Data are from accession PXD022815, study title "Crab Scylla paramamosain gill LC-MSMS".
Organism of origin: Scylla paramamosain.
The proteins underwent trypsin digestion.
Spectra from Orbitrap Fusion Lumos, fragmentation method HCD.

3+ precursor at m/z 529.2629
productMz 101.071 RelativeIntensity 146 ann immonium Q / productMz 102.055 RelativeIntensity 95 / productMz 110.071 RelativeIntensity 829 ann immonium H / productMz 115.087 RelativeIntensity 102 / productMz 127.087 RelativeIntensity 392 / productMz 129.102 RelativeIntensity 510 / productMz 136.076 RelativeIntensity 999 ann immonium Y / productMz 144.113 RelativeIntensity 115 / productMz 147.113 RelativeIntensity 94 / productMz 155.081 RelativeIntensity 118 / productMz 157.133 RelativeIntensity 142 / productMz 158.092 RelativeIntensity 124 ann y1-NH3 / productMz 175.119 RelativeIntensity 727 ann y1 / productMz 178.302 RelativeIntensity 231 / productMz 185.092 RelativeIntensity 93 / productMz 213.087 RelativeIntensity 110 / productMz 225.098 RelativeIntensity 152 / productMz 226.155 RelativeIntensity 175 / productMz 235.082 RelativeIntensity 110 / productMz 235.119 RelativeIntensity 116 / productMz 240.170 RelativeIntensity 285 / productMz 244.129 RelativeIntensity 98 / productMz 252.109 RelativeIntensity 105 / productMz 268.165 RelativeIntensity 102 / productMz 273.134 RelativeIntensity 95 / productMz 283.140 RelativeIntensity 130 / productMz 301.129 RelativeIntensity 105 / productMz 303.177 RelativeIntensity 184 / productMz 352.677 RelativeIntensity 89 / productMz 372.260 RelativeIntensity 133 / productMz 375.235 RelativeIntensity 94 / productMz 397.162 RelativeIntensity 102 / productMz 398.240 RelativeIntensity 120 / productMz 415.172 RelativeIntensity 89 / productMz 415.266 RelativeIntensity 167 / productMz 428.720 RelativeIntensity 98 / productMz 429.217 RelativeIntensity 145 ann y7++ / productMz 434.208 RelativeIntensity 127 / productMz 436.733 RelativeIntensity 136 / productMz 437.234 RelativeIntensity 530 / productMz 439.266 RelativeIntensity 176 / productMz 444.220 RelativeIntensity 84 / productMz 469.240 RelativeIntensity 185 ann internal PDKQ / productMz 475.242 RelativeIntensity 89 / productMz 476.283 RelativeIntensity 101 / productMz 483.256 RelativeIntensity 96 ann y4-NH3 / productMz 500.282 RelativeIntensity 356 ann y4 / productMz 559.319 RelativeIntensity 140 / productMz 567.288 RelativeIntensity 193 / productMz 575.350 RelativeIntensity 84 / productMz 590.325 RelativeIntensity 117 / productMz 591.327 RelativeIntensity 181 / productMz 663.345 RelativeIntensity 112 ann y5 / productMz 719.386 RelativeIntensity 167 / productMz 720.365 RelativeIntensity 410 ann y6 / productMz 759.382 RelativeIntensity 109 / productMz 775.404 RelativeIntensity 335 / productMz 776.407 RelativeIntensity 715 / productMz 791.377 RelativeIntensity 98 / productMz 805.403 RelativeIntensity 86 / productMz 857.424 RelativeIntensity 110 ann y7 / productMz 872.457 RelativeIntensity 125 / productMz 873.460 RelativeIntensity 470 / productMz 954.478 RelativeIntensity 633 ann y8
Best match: YPDKQPHGYPLDR
Match probability: 99%
Could also be: none found
Mods: none; Calculated mass: 1584.7685 Da; Precursor error: -1.0 ppm; Intensity explained: 36%; Protein's organism: Scylla paramamosain; Stretches of unproven order: Y1-Q5, P10-D12
Further peaks fit a co-eluting peptide: LAPGQNSITR, charge 2, m/z 528.79; its peaks: 476.283 [y4]; 590.325 [y5]; 775.404 [y7]; 872.457 [y8]